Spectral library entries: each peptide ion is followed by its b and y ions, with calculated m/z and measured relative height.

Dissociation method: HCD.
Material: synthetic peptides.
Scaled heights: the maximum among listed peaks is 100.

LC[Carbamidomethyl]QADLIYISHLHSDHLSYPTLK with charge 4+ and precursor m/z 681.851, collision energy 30
1. 147.11[27] (y(1)+)
2. 260.20[7] (y(2)+)
3. 274.12[47] (b(2)+)
4. 402.18[7] (b(3)+)
5. 458.30[30] (y(4)+)
6. 479.77[3] (y(8)++)
7. 583.31[7] (y(15)+++)
8. 588.24[17] (b(5)+)
9. 637.66[33] (y(16)+++)
10. 675.36[13] (y(17)+++)
11. 701.33[3] (b(6)+)
12. 708.39[23] (y(6)+)
13. 714.37[7] (b(12)++)
14. 751.40[17] (y(19)+++)
15. 774.40[20] (y(13)++)
16. 775.07[20] (y(20)+++)
17. 817.76[7] (y(21)+++)
18. 817.92[53] (y(14)++)
19. 821.48[13] (y(7)+)
20. 874.46[40] (y(15)++)
21. 955.99[100] (y(16)++)
22. 958.54[7] (y(8)+)
23. 1012.53[37] (y(17)++)
24. 1069.08[7] (y(18)++)
25. 1126.59[23] (y(19)++)
26. 1160.59[10] (y(10)+)
27. 1297.65[13] (y(11)+)

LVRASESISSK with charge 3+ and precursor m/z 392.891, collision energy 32
1. 147.11[69] (y(1)+)
2. 213.16[4] (b(2)+)
3. 234.14[63] (y(2)+)
4. 321.18[100] (y(3)+)
5. 369.26[15] (b(3)+)
6. 434.26[13] (y(4)+)
7. 440.30[7] (b(4)+)
8. 482.76[19] (y(9)++)
9. 521.29[32] (y(5)+)
10. 527.33[27] (b(5)+)
11. 532.29[53] (y(10)++)
12. 656.37[42] (b(6)+)
13. 743.40[42] (b(7)+)

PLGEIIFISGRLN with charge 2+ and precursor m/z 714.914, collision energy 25
1. 133.06[3] (y(1)+)
2. 211.14[38] (b(2)+)
3. 246.14[3] (y(2)+)
4. 268.17[13] (b(3)+)
5. 397.21[67] (b(4)+)
6. 402.25[3] (y(3)+)
7. 459.27[23] (y(4)+)
8. 460.27[3] (y(8)++)
9. 510.29[75] (b(5)+)
10. 546.30[57] (y(5)+)
11. 592.35[18] (b(11)++)
12. 623.38[58] (b(6)+)
13. 648.89[29] (b(12)++)
14. 659.38[47] (y(6)+)
15. 666.39[2] (y(12)++)
16. 770.44[28] (b(7)+)
17. 806.45[100] (y(7)+)
18. 883.53[19] (b(8)+)
19. 919.54[89] (y(8)+)
20. 970.56[9] (b(9)+)
21. 1032.62[38] (y(9)+)
22. 1161.66[8] (y(10)+)
23. 1183.68[3] (b(11)+)
24. 1218.68[57] (y(11)+)
25. 1331.77[9] (y(12)+)

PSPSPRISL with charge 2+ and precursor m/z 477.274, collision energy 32
1. 132.10[47] (y(1)+)
2. 185.09[19] (b(2)+)
3. 219.13[3] (y(2)+)
4. 293.19[1] (y(5)++)
5. 385.23[19] (y(7)++)
6. 411.73[2] (b(8)++)
7. 428.75[1] (y(8)++)
8. 585.37[21] (y(5)+)
9. 672.40[14] (y(6)+)
10. 769.46[53] (y(7)+)
11. 822.45[100] (b(8)+)
12. 856.49[19] (y(8)+)

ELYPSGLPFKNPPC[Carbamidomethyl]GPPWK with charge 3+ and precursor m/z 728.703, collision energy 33
1. 147.11[6] (y(1)+)
2. 243.13[60] (b(2)+)
3. 333.19[3] (y(2)+)
4. 406.20[3] (b(3)+)
5. 421.20[5] (y(7)++)
6. 430.24[7] (y(3)+)
7. 469.73[31] (y(8)++)
8. 527.30[17] (y(4)+)
9. 584.32[15] (y(5)+)
10. 590.80[7] (y(10)++)
11. 664.33[2] (y(11)++)
12. 712.86[39] (y(12)++)
13. 744.35[7] (y(6)+)
14. 760.39[2] (b(7)+)
15. 769.40[3] (y(13)++)
16. 797.91[6] (y(14)++)
17. 841.40[48] (y(7)+)
18. 889.96[57] (y(16)++)
19. 938.46[100] (y(8)+)
20. 971.49[13] (y(17)++)
21. 1004.51[3] (b(9)+)
22. 1052.50[25] (y(9)+)
23. 1180.59[6] (y(10)+)
24. 1327.66[3] (y(11)+)
25. 1424.71[25] (y(12)+)

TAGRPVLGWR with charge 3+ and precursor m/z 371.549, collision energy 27
1. 173.09[7] (b(2)+)
2. 175.12[7] (y(1)+)
3. 361.20[1] (y(2)+)
4. 364.22[4] (y(6)++)
5. 418.22[12] (y(3)+)
6. 470.78[100] (y(8)++)
7. 506.30[99] (y(9)++)
8. 531.30[7] (y(4)+)
9. 582.34[4] (b(6)+)
10. 630.37[1] (y(5)+)
11. 727.42[15] (y(6)+)

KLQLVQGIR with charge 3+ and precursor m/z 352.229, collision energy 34
1. 175.12[60] (y(1)+)
2. 185.63[3] (b(3)++)
3. 242.19[9] (b(2)+)
4. 288.20[10] (y(2)+)
5. 345.22[79] (y(3)+)
6. 370.24[39] (b(3)+)
7. 473.28[100] (y(4)+)
8. 483.33[53] (b(4)+)
9. 572.35[6] (y(5)+)
10. 582.40[7] (b(5)+)